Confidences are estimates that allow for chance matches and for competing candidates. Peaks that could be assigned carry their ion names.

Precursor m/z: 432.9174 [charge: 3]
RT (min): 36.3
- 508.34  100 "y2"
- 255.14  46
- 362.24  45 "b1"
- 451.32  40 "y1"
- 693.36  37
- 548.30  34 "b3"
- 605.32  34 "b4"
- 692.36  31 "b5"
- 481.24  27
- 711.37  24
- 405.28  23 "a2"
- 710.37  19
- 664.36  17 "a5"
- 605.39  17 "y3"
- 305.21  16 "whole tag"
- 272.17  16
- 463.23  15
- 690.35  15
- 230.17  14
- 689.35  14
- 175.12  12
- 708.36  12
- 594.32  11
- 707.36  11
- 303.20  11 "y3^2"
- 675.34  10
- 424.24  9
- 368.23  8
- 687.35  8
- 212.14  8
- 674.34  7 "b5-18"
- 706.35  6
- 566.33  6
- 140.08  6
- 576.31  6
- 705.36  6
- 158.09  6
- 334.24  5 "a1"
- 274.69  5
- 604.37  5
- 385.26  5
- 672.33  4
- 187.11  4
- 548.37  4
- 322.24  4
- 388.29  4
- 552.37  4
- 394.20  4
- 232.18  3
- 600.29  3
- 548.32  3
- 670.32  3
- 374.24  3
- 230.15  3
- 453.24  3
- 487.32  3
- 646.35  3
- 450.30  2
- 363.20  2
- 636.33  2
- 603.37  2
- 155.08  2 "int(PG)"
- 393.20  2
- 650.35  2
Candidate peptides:
* [TMTpro]-GADGSPGK[TMTpro], 95%
Mods: a TMTpro tag on the N-terminus and a TMTpro tag on K8; Calculated mass: 1295.7331 Da; Precursor mass error: -2.1 ppm; Share of listed intensity explained: 47%; Bond coverage: 6 of 7; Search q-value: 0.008; Organism: Homo sapiens; Measured neutral mass: 1295.730 Da; Order taken from the database: A2-D3

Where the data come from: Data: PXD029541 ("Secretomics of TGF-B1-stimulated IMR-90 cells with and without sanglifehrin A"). This one is from Homo sapiens. The sample: strain: IMR-90; material: lung fibroblast culture supernatant (secretome); method: TMT multiplexed, Orbitrap Fusion Lumos; extract: tryptic peptides. Protein digestion was performed with trypsin.